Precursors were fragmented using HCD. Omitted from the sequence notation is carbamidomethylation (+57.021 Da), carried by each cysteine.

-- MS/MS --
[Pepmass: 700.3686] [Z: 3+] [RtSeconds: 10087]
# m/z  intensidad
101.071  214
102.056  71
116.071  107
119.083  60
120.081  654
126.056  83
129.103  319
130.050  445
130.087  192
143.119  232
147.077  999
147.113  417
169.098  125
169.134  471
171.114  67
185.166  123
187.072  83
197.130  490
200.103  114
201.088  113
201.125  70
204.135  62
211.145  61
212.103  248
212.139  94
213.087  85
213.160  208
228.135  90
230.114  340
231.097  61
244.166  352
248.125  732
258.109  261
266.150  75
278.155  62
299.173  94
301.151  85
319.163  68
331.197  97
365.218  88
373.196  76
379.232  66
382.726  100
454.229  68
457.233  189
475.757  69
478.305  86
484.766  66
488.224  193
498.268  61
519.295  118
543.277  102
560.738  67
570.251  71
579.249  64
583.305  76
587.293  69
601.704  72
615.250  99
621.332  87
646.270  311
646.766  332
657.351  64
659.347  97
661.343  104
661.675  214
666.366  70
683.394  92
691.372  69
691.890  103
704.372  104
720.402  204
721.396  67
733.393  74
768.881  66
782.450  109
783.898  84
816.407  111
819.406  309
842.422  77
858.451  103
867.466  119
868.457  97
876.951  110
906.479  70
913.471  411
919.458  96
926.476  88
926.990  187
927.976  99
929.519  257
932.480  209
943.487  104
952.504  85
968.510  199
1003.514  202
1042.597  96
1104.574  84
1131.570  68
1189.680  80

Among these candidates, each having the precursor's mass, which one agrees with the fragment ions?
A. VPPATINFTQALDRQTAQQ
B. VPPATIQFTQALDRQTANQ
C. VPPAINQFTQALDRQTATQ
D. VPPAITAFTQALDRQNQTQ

Answer: C, VPPAINQFTQALDRQTATQ. Compare the matched b and y ions: 3 for A, 3 for B, 15 for C and 6 for D.

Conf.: 0.99
Assignments:
immonium Q	101.071
immonium F	120.081
y1-NH3	130.050
y1	147.077
a2	169.134
b2	197.130
y2-H2O	230.114
y2-NH3	231.097
y2	248.125
internal-PPA	266.150
internal-AIN	299.173
y3-H2O	301.151
y3	319.163
b4	365.218
internal-PPAI	379.232
b5	478.305
internal-PPAINQ	621.332
y6	704.372
b7	720.402
y7	819.406
b8	867.466
b17 2+	926.476
y8	932.480
y17-NH3 2+	943.487
b9	968.510
y9	1003.514
y10	1131.570